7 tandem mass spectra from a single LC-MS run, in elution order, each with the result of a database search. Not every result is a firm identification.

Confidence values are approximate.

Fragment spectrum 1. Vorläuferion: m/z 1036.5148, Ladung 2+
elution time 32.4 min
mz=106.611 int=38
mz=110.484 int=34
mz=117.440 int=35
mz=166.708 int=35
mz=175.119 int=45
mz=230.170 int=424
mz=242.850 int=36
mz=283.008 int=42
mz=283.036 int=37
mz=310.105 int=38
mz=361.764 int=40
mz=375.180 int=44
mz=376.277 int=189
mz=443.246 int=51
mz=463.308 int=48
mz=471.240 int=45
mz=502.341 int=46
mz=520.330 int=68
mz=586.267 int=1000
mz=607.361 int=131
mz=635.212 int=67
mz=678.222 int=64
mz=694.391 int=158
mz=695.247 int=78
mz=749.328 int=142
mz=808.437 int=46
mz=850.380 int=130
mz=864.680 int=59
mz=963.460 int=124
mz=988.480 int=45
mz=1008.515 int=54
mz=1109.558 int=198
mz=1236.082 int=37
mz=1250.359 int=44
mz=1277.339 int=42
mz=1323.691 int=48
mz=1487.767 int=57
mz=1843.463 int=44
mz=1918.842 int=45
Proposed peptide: [+229.1629]-D[-18.0106]SGDYTITAENSSGSK[+229.1629] [0.65]; alternatively [+229.1629]-DSGD[-18.0106]YTITAENSSGSK[+229.1629] [0.15]; alternatively [+229.1629]-DS[-18.0106]GDYTITAENSSGSK[+229.1629] [0.05]
Precursor neutral mass: 2071.015 Da
Annotated peaks under the best match: intact tag = 230.170 | y1+ = 376.277 | a3+ = 443.246 | y2+ = 463.308 | b3+ = 471.240 | y3+ = 520.330 | b4+ = 586.267 | y4+ = 607.361 | y5+ = 694.391 | b5+ = 749.328 | y6+ = 808.437 | b6+ = 850.380 | b7+ = 963.460 | y8+ = 1008.515 | y9+ = 1109.558 | y11+ = 1323.691

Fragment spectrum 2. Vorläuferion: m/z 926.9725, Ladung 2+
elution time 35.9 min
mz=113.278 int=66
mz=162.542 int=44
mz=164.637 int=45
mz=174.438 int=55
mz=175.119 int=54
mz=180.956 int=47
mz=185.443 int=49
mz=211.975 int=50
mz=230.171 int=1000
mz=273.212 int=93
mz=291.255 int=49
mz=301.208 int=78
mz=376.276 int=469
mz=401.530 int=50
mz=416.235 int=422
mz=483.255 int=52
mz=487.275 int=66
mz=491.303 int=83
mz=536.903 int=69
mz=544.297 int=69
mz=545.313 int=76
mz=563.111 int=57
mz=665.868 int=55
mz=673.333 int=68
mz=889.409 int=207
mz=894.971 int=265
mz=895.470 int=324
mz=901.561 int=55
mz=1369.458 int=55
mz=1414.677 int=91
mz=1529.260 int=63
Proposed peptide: [+229.1629]-AN[+0.9840]AGEESVM[+15.9949]NLDK[+229.1629] [0.99]
Modified residues: a TMT 6/10/11-plex tag on the N-terminus, deamidation on N2, oxidation on M9 and a TMT 6/10/11-plex tag on K13; Elemental formula: C71[13C]8H131N17[15N]2O29S; Calculated monoisotopic mass: 1851.9290 Da; Share of listed intensity explained: 74%; Precursor neutral mass: 1851.930 Da
Annotated peaks: intact tag = 230.171 | a1+ = 273.212 | b1+ = 301.208 | y1+ = 376.276 | b2+ = 416.235 | b3+ = 487.275 | y2+ = 491.303 | b4+ = 544.297 | b5+ = 673.333 | b7+ = 889.409 | parent-CH4SO++ = 894.971 | parent-CH4SO++ M+1 = 895.470

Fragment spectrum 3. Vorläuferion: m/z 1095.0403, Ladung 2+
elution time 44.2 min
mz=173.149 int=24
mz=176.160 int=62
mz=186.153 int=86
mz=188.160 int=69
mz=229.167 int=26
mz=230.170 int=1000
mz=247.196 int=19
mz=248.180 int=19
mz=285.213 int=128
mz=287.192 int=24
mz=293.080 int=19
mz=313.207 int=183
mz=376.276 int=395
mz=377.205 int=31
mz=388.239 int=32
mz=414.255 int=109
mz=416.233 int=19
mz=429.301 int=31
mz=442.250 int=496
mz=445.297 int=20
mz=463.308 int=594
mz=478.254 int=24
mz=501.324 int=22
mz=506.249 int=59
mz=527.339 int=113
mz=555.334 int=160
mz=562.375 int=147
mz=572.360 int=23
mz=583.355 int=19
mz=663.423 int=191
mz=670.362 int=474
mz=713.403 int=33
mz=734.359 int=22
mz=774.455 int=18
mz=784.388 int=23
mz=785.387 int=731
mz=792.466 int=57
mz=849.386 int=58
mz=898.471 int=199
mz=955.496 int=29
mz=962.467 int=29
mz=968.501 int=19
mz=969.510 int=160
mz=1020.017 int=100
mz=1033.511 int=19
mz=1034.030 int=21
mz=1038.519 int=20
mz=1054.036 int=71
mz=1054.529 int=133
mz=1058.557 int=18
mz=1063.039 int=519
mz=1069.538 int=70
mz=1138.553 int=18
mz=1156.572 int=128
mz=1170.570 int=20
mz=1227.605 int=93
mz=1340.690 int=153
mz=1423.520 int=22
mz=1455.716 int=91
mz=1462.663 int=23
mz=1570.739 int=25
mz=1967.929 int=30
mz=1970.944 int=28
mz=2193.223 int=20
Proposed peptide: [+229.1629]-M[+15.9949]EIDDLASNM[+31.9898]ETVSK[+229.1629] [0.90]
Modified residues: a TMT 6/10/11-plex tag on the N-terminus, oxidation on M1, dioxidation on M10 and a TMT 6/10/11-plex tag on K15; Elemental formula: C84[13C]8H155N19[15N]2O35S2; Calculated monoisotopic mass: 2188.0645 Da; Share of listed intensity explained: 79%; Precursor neutral mass: 2188.066 Da
Annotated peaks: intact tag = 230.170 | y1+ = 376.276 | b1+ = 377.205 | b2-CH4SO+ = 442.250 | y2-H2O+ = 445.297 | y2+ = 463.308 | a2+ = 478.254 | b2+ = 506.249 | b3-CH4SO+ = 555.334 | y3+ = 562.375 | y4+ = 663.423 | b4-CH4SO+ = 670.362 | b4+ = 734.359 | y5-H2O+ = 774.455 | b5-CH4SO+ = 785.387 | y5+ = 792.466 | b5+ = 849.386 | b6-CH4SO+ = 898.471 | y6+ = 955.496 | b6+ = 962.467 | b7-CH4SO+ = 969.510 | b7+ = 1033.511 | parent-CH4SO++ = 1063.039 | y7+ = 1069.538 | y8-H2O+ = 1138.553 | y8+ = 1156.572 | y9+ = 1227.605 | y10+ = 1340.690 | y11+ = 1455.716 | b11-CH4SO+ = 1462.663 | y12+ = 1570.739

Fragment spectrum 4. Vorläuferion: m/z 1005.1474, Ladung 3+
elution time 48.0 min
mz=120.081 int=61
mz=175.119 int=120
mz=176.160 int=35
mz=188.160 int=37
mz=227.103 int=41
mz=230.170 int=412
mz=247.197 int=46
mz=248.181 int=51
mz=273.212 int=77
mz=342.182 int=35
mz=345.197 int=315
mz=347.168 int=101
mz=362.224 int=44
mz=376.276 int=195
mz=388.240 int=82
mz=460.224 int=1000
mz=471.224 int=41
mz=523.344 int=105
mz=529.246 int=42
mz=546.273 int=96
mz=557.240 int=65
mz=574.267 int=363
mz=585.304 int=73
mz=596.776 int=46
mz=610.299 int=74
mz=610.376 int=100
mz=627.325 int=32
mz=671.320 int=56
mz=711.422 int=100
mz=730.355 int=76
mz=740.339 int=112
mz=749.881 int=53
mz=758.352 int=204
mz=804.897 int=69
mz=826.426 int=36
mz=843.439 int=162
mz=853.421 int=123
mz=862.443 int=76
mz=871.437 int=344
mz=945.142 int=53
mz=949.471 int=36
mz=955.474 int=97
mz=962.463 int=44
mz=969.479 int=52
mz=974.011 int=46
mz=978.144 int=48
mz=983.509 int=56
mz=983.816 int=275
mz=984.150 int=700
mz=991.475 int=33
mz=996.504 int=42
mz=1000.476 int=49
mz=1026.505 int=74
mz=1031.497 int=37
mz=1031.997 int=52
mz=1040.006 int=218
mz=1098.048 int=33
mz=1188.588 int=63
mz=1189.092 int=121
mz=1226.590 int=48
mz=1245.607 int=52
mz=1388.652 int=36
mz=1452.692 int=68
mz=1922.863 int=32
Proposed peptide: [+229.1629]-DDNPSLPPFERPEAEAM[+15.9949]C[+57.0215]TSFK[+229.1629] isolated at M+1 [0.65]
Precursor neutral mass: 3012.420 Da (M+1 peak)
Annotated peaks: imm. F = 120.081 | PE internal = 227.103 | intact tag = 230.170 | PPF internal = 342.182 | b1+ = 345.197 | y1+ = 376.276 | b2+ = 460.224 | PPFE internal = 471.224 | y2+ = 523.344 | a3+ = 546.273 | b3-NH3+ = 557.240 | b3+ = 574.267 | y3+ = 610.376 | PPFER internal = 627.325 | b4+ = 671.320 | y4+ = 711.422 | a5+ = 730.355 | b5-H2O+ = 740.339 | b5+ = 758.352 | a6+ = 843.439 | b6-H2O+ = 853.421 | b6+ = 871.437 | b15++ = 962.463 | y6-H2O+ = 1000.476

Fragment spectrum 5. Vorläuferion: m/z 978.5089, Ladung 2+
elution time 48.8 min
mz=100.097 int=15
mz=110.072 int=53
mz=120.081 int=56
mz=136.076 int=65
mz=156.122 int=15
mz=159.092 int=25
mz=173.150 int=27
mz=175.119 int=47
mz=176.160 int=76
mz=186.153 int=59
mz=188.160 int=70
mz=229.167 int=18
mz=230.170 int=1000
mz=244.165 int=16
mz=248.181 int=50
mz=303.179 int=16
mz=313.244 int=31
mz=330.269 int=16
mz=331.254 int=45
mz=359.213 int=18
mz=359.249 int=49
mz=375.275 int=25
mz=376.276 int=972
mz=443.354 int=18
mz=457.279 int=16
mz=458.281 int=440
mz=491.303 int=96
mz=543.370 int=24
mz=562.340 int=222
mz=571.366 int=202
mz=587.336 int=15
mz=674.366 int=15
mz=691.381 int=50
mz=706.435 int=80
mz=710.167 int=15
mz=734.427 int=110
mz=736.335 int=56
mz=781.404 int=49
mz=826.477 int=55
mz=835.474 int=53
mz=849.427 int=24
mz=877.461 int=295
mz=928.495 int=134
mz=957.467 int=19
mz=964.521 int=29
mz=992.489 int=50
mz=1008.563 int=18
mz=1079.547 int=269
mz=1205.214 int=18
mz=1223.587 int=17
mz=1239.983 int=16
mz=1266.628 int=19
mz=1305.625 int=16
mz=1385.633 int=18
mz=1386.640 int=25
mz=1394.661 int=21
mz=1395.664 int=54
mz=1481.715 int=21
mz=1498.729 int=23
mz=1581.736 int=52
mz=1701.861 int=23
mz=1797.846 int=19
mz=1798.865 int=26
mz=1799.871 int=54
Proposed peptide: [+229.1629]-K[+100.0160]LYTEDWEADK[+229.1629] [0.90]
Modified residues: a TMT 6/10/11-plex tag on the N-terminus, succinylation on K1 and a TMT 6/10/11-plex tag on K11; Elemental formula: C83[13C]8H136N16[15N]2O29; Calculated monoisotopic mass: 1954.9930 Da; Share of listed intensity explained: 74%; Precursor neutral mass: 1955.003 Da
Annotated peaks: imm. Y = 136.076 | imm. W = 159.092 | intact tag = 230.170 | y1-NH3+ = 359.249 | y1+ = 376.276 | b1+ = 458.281 | y2+ = 491.303 | a2+ = 543.370 | y3+ = 562.340 | b2+ = 571.366 | y4+ = 691.381 | a3+ = 706.435 | b3+ = 734.427 | b4+ = 835.474 | y5+ = 877.461 | b5+ = 964.521 | y6+ = 992.489 | b6+ = 1079.547 | y9+ = 1385.633 | y9+ M+1 = 1386.640 | b8+ = 1394.661 | y10+ = 1498.729

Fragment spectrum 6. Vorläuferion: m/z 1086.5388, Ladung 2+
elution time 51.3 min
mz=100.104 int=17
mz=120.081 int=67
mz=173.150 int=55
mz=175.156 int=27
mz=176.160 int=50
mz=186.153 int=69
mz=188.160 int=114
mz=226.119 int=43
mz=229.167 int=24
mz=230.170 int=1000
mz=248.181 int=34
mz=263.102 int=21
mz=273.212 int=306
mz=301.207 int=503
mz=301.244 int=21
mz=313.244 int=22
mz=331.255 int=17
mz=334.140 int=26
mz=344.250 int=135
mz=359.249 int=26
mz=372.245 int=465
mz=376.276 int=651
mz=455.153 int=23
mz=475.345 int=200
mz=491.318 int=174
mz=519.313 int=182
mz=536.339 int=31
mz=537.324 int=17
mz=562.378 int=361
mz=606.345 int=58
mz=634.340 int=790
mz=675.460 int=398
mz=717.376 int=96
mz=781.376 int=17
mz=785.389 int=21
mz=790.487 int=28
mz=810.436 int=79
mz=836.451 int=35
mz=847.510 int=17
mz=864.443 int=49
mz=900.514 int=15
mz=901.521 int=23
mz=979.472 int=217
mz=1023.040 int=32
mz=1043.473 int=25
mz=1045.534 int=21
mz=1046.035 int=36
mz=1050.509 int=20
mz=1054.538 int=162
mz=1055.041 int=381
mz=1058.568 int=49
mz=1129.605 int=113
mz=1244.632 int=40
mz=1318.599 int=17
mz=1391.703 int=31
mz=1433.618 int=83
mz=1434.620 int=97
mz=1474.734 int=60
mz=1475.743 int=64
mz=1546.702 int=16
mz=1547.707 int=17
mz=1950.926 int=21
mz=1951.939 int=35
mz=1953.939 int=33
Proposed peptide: [+229.1629]-AAFDM[+15.9949]FDAD[-18.0106]GGGDISVK[+229.1629] [0.85]
Modified residues: a TMT 6/10/11-plex tag on the N-terminus, oxidation on M5, dehydration on D9 and a TMT 6/10/11-plex tag on K17; Elemental formula: C90[13C]8H148N20[15N]2O31S; Calculated monoisotopic mass: 2171.0611 Da; Share of listed intensity explained: 88%; Precursor neutral mass: 2171.063 Da
Annotated peaks: imm. F = 120.081 | intact tag = 230.170 | FD internal = 263.102 | a1+ = 273.212 | b1+ = 301.207 | AFD internal = 334.140 | a2+ = 344.250 | y1-NH3+ = 359.249 | b2+ = 372.245 | y1+ = 376.276 | y2+ = 475.345 | a3+ = 491.318 | b3+ = 519.313 | y3+ = 562.378 | a4+ = 606.345 | b4+ = 634.340 | y4+ = 675.460 | b5-CH4SO+ = 717.376 | b5+ = 781.376 | y5+ = 790.487 | y6+ = 847.510 | b6-CH4SO+ = 864.443 | b7-CH4SO+ = 979.472 | b7+ = 1043.473 | b8-CH4SO+ = 1050.509 | parent-CH4SO++ = 1054.538 | parent-CH4SO++ M+1 = 1055.041 | y9+ = 1058.568 | y10+ = 1129.605 | y11+ = 1244.632 | b12-CH4SO+ = 1318.599 | y12+ = 1391.703 | b13-CH4SO+ = 1433.618 | b13-CH4SO+ M+1 = 1434.620 | y13-CH4SO+ = 1474.734 | y13-CH4SO+ M+1 = 1475.743 | b14-CH4SO+ = 1546.702 | b14-CH4SO+ M+1 = 1547.707

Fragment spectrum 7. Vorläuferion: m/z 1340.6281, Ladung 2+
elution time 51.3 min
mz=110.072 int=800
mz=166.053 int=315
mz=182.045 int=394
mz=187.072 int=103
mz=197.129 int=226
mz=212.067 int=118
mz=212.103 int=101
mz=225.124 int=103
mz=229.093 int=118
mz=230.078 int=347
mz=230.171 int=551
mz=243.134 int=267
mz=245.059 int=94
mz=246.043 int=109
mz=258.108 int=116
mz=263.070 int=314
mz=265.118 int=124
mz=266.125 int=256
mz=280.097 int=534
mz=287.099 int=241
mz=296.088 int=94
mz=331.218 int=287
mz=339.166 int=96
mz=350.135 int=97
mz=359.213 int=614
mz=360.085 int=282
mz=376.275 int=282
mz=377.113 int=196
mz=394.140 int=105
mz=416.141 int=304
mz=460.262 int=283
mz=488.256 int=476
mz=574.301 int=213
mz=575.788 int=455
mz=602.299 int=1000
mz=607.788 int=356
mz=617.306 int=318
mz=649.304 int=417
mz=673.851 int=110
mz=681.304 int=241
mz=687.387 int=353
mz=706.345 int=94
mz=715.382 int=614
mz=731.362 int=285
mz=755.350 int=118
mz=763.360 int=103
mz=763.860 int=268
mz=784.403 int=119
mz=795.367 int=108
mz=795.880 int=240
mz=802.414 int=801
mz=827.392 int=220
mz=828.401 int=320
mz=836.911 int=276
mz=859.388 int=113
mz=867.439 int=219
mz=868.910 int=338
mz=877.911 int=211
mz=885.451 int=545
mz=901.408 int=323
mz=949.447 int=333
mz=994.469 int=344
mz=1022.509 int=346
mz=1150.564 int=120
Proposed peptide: [+229.1629]-EENLSM[+31.9898]HQMLDQTLLELNNM[+15.9949] [0.45]; alternatively [+229.1629]-EENLSMHQM[+31.9898]LDQTLLELNNM[+15.9949] [0.40]
Precursor neutral mass: 2679.242 Da
Annotated peaks under the best match: imm. H = 110.072 | y1+ = 166.053 | intact tag = 230.171 | y2-NH3+ = 263.070 | y2+ = 280.097 | a1+ = 331.218 | b1+ = 359.213 | y3-NH3+ = 377.113 | y3+ = 394.140 | a2+ = 460.262 | b2+ = 488.256 | a3+ = 574.301 | b3+ = 602.299 | a4+ = 687.387 | b4+ = 715.382 | b5-H2O+ = 784.403 | b11++ = 795.367 | b5+ = 802.414 | b12++ = 859.388 | b13-NH3++ = 901.408

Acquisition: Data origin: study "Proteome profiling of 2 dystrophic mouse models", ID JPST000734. Organism: Mus musculus. The sample: strain: C57BL/6 background; material: tibialis anterior muscle; health: mixed: healthy and Duchenne muscular dystrophy models; multiplexed genotypes: wild type, mdx, mdx52 (3 mice each); fraction: IEF fraction 09. Digestion protease: trypsin. Instrument: Q Exactive; fragmentation: HCD.